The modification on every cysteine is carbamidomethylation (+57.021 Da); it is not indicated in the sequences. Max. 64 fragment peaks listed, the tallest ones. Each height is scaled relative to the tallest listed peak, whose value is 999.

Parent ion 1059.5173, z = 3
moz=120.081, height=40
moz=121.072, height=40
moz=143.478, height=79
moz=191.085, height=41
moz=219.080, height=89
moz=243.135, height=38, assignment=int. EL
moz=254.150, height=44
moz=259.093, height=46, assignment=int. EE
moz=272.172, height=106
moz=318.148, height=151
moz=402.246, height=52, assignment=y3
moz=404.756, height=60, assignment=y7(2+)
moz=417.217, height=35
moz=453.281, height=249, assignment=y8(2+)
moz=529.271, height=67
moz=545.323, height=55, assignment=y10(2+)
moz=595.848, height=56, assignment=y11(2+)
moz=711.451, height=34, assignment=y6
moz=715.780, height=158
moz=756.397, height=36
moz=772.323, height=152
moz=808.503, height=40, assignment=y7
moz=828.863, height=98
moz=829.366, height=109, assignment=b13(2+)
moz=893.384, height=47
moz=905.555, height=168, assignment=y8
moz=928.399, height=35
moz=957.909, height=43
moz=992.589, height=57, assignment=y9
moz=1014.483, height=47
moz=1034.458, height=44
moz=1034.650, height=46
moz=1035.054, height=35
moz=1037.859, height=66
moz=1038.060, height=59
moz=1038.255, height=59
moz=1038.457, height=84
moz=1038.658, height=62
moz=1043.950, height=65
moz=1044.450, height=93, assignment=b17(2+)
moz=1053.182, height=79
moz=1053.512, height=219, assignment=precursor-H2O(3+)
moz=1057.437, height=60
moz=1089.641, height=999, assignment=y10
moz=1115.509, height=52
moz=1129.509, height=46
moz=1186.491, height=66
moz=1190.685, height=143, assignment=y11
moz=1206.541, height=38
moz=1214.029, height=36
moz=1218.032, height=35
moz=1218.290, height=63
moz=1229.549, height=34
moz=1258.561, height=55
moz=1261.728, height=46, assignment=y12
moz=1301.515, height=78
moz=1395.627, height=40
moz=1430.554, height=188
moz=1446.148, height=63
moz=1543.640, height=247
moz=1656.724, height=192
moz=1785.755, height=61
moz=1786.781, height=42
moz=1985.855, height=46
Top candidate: [Carbamyl]-RQVEEEDEEDELIEEATPSPPPIVVQR, doubtful
Neutral mass: 3175.530 Da

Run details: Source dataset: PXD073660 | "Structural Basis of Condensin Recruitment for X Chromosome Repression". Source species: Caenorhabditis elegans. Experimental condition: treatment: BS3 cross-linking; dose: 0.5 mM BS3; extract: in-gel trypsin digest of cross-linked bands. The proteins had been digested by trypsin. What were the spectra measured on? Orbitrap Ascend.